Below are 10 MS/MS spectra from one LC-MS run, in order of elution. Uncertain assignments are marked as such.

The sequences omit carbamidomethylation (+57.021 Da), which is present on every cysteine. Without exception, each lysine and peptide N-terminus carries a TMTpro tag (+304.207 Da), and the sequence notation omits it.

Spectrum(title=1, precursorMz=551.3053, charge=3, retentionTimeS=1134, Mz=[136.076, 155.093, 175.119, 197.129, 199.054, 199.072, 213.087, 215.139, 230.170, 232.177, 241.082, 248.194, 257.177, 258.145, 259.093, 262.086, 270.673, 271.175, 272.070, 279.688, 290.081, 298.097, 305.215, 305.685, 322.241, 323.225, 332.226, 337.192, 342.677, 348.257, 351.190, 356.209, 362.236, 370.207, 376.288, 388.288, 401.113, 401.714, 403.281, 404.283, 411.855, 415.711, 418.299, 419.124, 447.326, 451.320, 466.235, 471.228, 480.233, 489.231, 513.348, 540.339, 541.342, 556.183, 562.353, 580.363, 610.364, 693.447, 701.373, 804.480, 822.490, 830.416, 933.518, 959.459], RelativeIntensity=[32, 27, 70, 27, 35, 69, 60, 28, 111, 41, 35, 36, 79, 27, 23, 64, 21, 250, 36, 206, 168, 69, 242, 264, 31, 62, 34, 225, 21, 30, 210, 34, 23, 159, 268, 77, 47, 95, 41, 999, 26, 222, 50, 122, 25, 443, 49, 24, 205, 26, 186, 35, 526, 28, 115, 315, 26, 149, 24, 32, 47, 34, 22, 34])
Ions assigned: 451.320 = y1, 580.363 = y2, 693.447 = y3, 822.490 = y4, 404.283 = b1, 541.342 = b2, 271.175 = b2²⁺, 701.373 = b3, 351.190 = b3²⁺, 830.416 = b4, 415.711 = b4²⁺, 959.459 = b5, 480.233 = b5²⁺, 562.353 = y2-H2O, 804.480 = y4-H2O, 933.518 = y5-H2O, 471.228 = b5-H2O²⁺, 376.288 = a1, 513.348 = a2, 241.082 = int(EE-H2O), 259.093 = int(EE), 262.086 = int(CE-CO), 272.070 = int(CE-H2O), 290.081 = int(CE), 298.097 = int(HC), 401.113 = int(CEE-H2O), 419.124 = int(CEE), 556.183 = int(HCEE), 305.215 = whole tag
Proposed sequence: VHCEELEK, near certain
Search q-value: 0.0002

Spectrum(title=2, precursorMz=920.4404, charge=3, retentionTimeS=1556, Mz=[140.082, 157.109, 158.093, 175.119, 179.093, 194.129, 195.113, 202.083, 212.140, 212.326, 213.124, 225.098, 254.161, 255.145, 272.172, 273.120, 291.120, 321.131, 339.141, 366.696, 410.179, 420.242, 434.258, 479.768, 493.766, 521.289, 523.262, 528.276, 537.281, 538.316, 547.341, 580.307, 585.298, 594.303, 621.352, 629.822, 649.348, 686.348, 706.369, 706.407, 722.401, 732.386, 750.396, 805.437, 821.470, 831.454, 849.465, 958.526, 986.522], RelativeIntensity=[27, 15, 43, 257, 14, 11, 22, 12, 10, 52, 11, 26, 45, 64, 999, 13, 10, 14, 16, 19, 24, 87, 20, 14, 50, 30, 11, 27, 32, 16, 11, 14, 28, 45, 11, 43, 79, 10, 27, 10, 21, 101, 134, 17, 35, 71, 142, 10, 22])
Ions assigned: 175.119 = y1, 272.172 = y2, 686.348 = y6, 420.242 = b1, 521.289 = b2, 649.348 = b3, 750.396 = b4, 849.465 = b5, 986.522 = b6, 493.766 = b6²⁺, 537.281 = b7²⁺, 594.303 = b8²⁺, 629.822 = b9²⁺, 157.109 = y1-H2O, 158.093 = y1-NH3, 254.161 = y2-H2O, 255.145 = y2-NH3, 732.386 = b4-H2O, 831.454 = b5-H2O, 528.276 = b7-H2O²⁺, 585.298 = b8-H2O²⁺, 621.352 = a3, 722.401 = a4, 821.470 = a5, 958.526 = a6, 202.083 = int(SN), 225.098 = int(HS), 273.120 = int(SNA), 321.131 = int(HSN-H2O), 339.141 = int(HSN), 410.179 = int(HSNA)
Proposed sequence: DTQTVHSNALNEDTQDELGDPR, near certain
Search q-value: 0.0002 | Protein: Alpha-2-macroglobulin receptor-associated protein (Lrpap1, Q99068)

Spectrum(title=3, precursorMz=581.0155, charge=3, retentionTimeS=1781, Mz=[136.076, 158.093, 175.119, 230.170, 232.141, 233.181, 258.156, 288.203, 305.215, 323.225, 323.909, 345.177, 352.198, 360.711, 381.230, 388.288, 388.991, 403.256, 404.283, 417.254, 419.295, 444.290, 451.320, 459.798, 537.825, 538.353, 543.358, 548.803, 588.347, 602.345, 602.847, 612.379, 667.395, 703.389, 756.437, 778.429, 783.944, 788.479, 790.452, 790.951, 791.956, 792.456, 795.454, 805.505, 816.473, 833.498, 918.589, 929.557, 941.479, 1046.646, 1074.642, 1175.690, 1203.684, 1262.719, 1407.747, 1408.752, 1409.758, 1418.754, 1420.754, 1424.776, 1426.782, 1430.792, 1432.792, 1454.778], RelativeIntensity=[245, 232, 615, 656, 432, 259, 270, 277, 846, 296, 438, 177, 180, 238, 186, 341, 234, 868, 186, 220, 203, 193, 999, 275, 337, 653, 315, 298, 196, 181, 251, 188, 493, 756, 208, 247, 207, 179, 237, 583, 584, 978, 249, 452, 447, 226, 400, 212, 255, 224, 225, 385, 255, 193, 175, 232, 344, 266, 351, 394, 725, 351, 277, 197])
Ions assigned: 451.320 = y1, 538.353 = y2, 667.395 = y3, 795.454 = y4, 360.711 = b3²⁺, 833.498 = b4, 417.254 = b4²⁺, 1074.642 = b6, 537.825 = b6²⁺, 1203.684 = b7, 602.345 = b7²⁺, 778.429 = y4-NH3, 1262.719 = y8-H2O, 543.358 = b2-NH3, 703.389 = b3-NH3, 352.198 = b3-NH3²⁺, 816.473 = b4-NH3, 929.557 = b5-NH3, 805.505 = a4, 1046.646 = a6, 1175.690 = a7, 305.215 = whole tag, 602.847 = b7²⁺ M+1
Proposed sequence: RVCLIQESK, near certain
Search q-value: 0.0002 | Protein: Splicing factor, arginine/serine-rich 14 (Predicted) (Sugp2, A6KA71)

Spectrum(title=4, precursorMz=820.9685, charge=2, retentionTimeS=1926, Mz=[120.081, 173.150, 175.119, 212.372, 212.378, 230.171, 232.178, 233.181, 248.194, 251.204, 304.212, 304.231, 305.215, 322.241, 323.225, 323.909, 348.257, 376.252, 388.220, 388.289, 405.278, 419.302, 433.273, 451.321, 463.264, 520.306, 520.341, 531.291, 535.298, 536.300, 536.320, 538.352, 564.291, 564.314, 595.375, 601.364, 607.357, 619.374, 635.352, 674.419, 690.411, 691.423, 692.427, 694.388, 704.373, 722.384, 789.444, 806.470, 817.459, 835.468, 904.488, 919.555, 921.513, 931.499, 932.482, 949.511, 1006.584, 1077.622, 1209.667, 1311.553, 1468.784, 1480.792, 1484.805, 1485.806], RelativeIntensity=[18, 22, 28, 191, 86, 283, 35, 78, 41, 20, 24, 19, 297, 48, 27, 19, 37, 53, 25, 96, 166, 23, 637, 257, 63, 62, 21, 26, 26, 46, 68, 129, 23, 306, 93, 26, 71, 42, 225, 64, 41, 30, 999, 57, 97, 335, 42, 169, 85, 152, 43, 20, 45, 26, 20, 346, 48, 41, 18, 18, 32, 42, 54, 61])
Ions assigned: 451.321 = y1, 538.352 = y2, 595.375 = y3, 692.427 = y4, 806.470 = y5, 919.555 = y6, 1006.584 = y7, 1077.622 = y8, 433.273 = b1, 564.314 = b2, 635.352 = b3, 722.384 = b4, 835.468 = b5, 949.511 = b6, 520.341 = y2-H2O, 674.419 = y4-H2O, 789.444 = y5-NH3, 704.373 = b4-H2O, 817.459 = b5-H2O, 931.499 = b6-H2O, 932.482 = b6-NH3, 405.278 = a1, 536.320 = a2, 607.357 = a3, 694.388 = a4, 921.513 = a6, 305.215 = whole tag
Proposed sequence: QMASLNPGSK, near certain
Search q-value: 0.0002

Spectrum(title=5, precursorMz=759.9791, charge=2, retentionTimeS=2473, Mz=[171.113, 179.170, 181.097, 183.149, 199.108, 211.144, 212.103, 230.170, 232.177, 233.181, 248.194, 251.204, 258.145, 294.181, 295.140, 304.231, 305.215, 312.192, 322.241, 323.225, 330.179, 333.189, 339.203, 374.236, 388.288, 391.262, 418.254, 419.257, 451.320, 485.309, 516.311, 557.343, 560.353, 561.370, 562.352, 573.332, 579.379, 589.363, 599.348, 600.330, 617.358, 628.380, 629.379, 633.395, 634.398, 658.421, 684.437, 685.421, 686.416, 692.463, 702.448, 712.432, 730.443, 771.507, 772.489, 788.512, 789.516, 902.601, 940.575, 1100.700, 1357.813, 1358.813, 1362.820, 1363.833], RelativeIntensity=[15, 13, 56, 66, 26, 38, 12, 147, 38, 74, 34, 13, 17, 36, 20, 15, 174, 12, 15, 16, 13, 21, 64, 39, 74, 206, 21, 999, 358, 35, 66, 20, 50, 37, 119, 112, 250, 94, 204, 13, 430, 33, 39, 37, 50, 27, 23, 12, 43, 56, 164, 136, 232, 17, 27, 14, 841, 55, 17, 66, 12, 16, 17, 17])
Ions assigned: 451.320 = y1, 579.379 = y2, 692.463 = y3, 789.516 = y4, 902.601 = y5, 1100.700 = y7, 419.257 = b1, 516.311 = b2, 617.358 = b3, 730.443 = b4, 940.575 = b6, 561.370 = y2-H2O, 562.352 = y2-NH3, 771.507 = y4-H2O, 772.489 = y4-NH3, 599.348 = b3-H2O, 600.330 = b3-NH3, 712.432 = b4-H2O, 391.262 = a1, 589.363 = a3, 702.448 = a4, 171.113 = int(PT-CO), 181.097 = int(PT-H2O), 183.149 = int(IP-CO), 199.108 = int(PT), 211.144 = int(IP), 294.181 = int(PTI-H2O), 312.192 = int(PTI), 339.203 = int(PIQ), 305.215 = whole tag
Proposed sequence: NPTIPIQK, near certain
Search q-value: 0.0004 | Protein: Glycylpeptide N-tetradecanoyltransferase (Nmt2, A0A8I5ZLL5)

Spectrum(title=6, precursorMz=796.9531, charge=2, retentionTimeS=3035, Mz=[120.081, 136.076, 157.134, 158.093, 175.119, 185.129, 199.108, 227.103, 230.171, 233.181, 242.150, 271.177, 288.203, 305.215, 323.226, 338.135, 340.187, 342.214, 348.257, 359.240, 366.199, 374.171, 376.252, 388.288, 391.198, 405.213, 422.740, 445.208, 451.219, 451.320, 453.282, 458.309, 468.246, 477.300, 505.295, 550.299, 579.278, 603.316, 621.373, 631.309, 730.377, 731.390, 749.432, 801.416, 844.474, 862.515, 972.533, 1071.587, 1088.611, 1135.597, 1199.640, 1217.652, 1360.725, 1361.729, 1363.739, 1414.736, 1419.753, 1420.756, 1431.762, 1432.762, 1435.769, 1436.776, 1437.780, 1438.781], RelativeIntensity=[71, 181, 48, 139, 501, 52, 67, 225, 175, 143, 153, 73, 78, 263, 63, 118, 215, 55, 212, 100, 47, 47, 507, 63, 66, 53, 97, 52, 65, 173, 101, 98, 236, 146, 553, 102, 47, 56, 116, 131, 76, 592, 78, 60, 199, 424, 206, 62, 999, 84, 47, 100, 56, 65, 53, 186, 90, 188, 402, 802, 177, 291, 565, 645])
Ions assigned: 175.119 = y1, 288.203 = y2, 359.240 = y3, 458.309 = y4, 1088.611 = y10, 1217.652 = y11, 376.252 = b1, 505.295 = b2, 1135.597 = b8, 158.093 = y1-NH3, 271.177 = y2-NH3, 342.214 = y3-NH3, 1071.587 = y10-NH3, 1199.640 = y11-H2O, 348.257 = a1, 477.300 = a2, 305.215 = whole tag
Proposed sequence: AELLAEM[Oxidation]GVAIR, likely; EALLAEM[Oxidation]GVAIR, long shot

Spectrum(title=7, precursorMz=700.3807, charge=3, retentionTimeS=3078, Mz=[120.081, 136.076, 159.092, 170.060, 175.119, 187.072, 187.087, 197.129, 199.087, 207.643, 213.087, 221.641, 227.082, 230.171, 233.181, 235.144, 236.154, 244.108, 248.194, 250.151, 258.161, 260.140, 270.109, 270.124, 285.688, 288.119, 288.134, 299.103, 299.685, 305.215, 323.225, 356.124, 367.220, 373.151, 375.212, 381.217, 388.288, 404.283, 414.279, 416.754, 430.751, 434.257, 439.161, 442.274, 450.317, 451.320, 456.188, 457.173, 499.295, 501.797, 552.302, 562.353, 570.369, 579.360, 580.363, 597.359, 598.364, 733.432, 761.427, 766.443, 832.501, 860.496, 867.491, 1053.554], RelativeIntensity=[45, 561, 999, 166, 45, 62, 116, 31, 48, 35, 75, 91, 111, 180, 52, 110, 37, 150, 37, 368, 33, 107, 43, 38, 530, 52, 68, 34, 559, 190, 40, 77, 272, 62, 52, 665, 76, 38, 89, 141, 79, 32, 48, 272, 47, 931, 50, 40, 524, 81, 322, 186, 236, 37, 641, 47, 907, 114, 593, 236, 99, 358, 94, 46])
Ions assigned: 451.320 = y1, 580.363 = y2, 766.443 = y3, 867.491 = y4, 1053.554 = y6, 442.274 = b1, 221.641 = b1²⁺, 499.295 = b2, 250.151 = b2²⁺, 598.364 = b3, 299.685 = b3²⁺, 761.427 = b4, 381.217 = b4²⁺, 860.496 = b5, 430.751 = b5²⁺, 552.302 = b7²⁺, 562.353 = y2-H2O, 375.212 = y3-NH3²⁺, 414.279 = a1, 570.369 = a3, 733.432 = a4, 832.501 = a5, 187.072 = int(GE), 244.108 = int(WG), 260.140 = int(TW-CO), 270.109 = int(GET-H2O), 270.124 = int(TW-H2O), 288.119 = int(GET), 288.134 = int(TW), 373.151 = int(WGE), 136.076 = Imm-Y, 159.092 = Imm-W, 305.215 = whole tag
Proposed sequence: HGVYVWGETWEK, near certain
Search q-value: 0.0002 | Protein: Methylthioribulose-1-phosphate dehydratase (Apip, D3ZUI1)

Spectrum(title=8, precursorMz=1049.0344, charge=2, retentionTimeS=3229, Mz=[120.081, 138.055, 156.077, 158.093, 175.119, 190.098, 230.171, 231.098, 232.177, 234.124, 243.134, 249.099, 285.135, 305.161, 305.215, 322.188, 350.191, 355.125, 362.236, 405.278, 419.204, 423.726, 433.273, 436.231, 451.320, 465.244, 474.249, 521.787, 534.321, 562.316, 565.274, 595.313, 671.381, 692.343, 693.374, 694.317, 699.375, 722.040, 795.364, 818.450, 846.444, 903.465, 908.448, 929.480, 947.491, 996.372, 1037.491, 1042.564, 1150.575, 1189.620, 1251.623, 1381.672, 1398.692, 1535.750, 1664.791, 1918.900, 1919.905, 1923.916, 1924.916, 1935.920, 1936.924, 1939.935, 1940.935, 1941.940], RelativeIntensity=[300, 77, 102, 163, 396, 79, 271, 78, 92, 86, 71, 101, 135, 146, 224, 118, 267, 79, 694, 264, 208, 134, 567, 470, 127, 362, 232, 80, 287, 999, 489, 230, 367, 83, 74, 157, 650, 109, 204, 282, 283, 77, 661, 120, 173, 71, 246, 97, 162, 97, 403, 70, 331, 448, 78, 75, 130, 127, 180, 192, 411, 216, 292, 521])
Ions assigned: 175.119 = y1, 322.188 = y2, 436.231 = y3, 565.274 = y4, 694.317 = y5, 795.364 = y6, 908.448 = y7, 1037.491 = y8, 1150.575 = y9, 1251.623 = y10, 1398.692 = y11, 1535.750 = y12, 1664.791 = y13, 362.236 = b1, 433.273 = b2, 562.316 = b3, 699.375 = b4, 846.444 = b5, 947.491 = b6, 1189.620 = b8, 595.313 = b8²⁺, 158.093 = y1-NH3, 305.161 = y2-NH3, 419.204 = y3-NH3, 1381.672 = y11-NH3, 929.480 = b6-H2O, 1042.564 = b7-H2O, 521.787 = b7-H2O²⁺, 693.374 = b10-H2O²⁺, 405.278 = a2, 534.321 = a3, 671.381 = a4, 818.450 = a5, 231.098 = int(TE), 243.134 = int(IE), 285.135 = int(HF), 120.081 = Imm-F, 305.215 = whole tag
Proposed sequence: GAEHFTIELTEENFR, near certain
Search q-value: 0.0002

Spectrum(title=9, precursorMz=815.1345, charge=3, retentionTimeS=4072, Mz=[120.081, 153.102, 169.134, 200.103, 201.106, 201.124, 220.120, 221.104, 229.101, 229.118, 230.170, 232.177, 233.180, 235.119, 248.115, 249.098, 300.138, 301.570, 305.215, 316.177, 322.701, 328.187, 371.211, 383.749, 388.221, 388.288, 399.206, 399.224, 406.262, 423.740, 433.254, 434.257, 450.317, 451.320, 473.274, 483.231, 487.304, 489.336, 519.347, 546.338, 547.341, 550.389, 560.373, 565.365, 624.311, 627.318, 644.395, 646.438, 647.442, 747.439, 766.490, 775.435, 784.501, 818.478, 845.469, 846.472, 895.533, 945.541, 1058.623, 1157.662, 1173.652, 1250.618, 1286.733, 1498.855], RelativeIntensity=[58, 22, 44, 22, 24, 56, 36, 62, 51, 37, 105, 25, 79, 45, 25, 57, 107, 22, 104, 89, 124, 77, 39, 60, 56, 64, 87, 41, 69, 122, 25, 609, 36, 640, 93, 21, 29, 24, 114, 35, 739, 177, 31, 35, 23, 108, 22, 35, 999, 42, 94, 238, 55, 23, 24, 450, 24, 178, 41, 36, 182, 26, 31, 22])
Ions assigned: 451.320 = y1, 550.389 = y2, 647.442 = y3, 784.501 = y4, 1157.662 = y8, 1498.855 = y11, 434.257 = b1, 547.341 = b2, 644.395 = b3, 775.435 = b4, 846.472 = b5, 945.541 = b6, 1058.623 = b7, 1173.652 = b8, 1286.733 = b9, 766.490 = y4-H2O, 895.533 = y5-NH3, 406.262 = a1, 519.347 = a2, 747.439 = a4, 818.478 = a5, 200.103 = int(AQ), 201.106 = int(PM-CO), 201.124 = int(IS), 229.101 = int(PM), 229.118 = int(LD), 235.119 = int(HP), 300.138 = int(PMA), 328.187 = int(VLD), 399.206 = int(PMAV), 399.224 = int(AVLD), 627.318 = int(PMAVLD), 305.215 = whole tag
Proposed sequence: EIPMAVLDISSAQHPVK, near certain
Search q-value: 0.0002 | Protein: Plexin domain containing 1 (Plxdc1, D3ZEE4)

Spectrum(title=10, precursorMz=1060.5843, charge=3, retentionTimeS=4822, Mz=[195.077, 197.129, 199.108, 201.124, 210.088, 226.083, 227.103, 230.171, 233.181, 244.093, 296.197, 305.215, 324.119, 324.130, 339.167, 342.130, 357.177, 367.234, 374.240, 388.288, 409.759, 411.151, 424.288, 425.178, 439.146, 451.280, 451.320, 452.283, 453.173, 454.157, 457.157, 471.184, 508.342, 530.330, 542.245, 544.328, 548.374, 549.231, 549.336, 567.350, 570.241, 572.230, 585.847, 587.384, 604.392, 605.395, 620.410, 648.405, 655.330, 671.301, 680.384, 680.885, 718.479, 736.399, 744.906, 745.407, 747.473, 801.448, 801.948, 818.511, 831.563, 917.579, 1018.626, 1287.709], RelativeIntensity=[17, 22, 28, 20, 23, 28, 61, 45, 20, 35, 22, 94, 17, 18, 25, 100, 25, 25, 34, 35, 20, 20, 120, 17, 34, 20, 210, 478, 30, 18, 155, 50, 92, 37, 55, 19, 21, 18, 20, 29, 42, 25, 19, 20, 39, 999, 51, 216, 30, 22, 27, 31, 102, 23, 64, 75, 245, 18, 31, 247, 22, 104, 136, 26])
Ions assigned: 451.320 = y1, 508.342 = y2, 605.395 = y3, 718.479 = y4, 831.563 = y5, 1287.709 = y9, 452.283 = b1, 549.336 = b2, 648.405 = b3, 747.473 = b4, 818.511 = b5, 917.579 = b6, 587.384 = y3-H2O, 424.288 = a1, 620.410 = a3, 197.129 = int(PV), 199.108 = int(PE-CO), 226.083 = int(NE-H2O), 227.103 = int(PE), 244.093 = int(NE), 296.197 = int(PVV), 324.119 = int(PED-H2O), 339.167 = int(NEL-H2O), 342.130 = int(PED), 357.177 = int(NEL), 367.234 = int(PVVA), 457.157 = int(PEDD), 570.241 = int(PEDDL), 305.215 = whole tag
Proposed sequence: FPVVAVM[Oxidation]STGNELLNPEDDLLPGK, very likely
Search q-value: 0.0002 | Protein: Gephyrin (Gphn, Q03555)

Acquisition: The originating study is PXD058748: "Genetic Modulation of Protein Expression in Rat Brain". Sample species: Rattus norvegicus. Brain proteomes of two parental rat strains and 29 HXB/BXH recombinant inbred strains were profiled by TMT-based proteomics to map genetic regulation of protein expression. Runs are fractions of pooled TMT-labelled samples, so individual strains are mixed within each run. Sample conditions: material: whole brain. Protein cleavage by trypsin. The spectra come from Orbitrap Fusion, and fragmentation was by HCD.